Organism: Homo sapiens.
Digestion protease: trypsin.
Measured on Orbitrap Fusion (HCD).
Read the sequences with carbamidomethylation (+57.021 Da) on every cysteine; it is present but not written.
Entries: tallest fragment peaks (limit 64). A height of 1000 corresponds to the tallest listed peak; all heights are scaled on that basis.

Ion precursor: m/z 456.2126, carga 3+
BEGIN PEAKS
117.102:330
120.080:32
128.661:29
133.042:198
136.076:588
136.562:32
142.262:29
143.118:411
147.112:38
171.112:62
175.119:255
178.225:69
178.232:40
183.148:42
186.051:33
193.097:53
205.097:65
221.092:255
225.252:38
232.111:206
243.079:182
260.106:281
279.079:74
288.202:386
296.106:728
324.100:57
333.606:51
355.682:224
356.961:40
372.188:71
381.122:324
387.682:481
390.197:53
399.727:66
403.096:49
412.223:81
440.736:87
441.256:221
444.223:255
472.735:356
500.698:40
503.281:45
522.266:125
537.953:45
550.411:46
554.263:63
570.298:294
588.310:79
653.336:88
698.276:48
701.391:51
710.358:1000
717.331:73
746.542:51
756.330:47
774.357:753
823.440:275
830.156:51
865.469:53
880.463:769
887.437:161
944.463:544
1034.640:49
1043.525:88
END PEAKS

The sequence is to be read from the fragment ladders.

Precursor m/z 456.2126, charge 3+, neutral mass 1365.616 Da.

y series read C-terminus first; origin at water plus a proton (19.018):
y1 175.119: +156.101 = R
y2 288.202: +113.083 = L/I
y3 441.256: +153.054 = H(+15.99)
y4 570.298: +129.042 = E
y5 717.331: +147.033 = M(+15.99)
y6 774.357: +57.026 = G
y7 887.437: +113.080 = L/I
y8 944.463: +57.026 = G
How far from the last y ion to MH+? 422.16 = an unassigned stretch

So far the sequence reads <422.16>GLGM[+15.9949]EH[+15.9949]LR, with masses in place of the unread parts. L = Leu or Ile.

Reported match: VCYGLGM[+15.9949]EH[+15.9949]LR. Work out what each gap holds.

422.16 = VC[+57.0215]Y (calculated 422.162)
Calculated mass 1365.617 Da; observed 1365.616 Da.

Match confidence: probable, 90%
Peak identities: imm C(cam) (133.042) | imm Y (136.076) | internal GL-CO (143.118) | internal GL (171.112) | y1 (175.119) | internal YG-CO (193.097) | internal YG (221.092) | a2 (232.111) | b2 (260.106) | y2 (288.202) | internal CY-CO (296.106) | internal CY (324.100) | y6-CH4SO^2 (355.682) | internal CYG (381.122) | y6^2 (387.682) | y7-CH4SO^2 (412.223) | y8-CH4SO^2 (440.736) | y3 (441.256) | y7^2 (444.223) | y8^2 (472.735) | y9-CH4SO^2 (522.266) | y9^2 (554.263) | y4 (570.298) | y5-CH4SO (653.336) | y6-CH4SO (710.358) | y5 (717.331) | y6 (774.357) | y7-CH4SO (823.440) | y8-CH4SO (880.463) | y7 (887.437) | y8 (944.463) | y9-CH4SO (1043.525)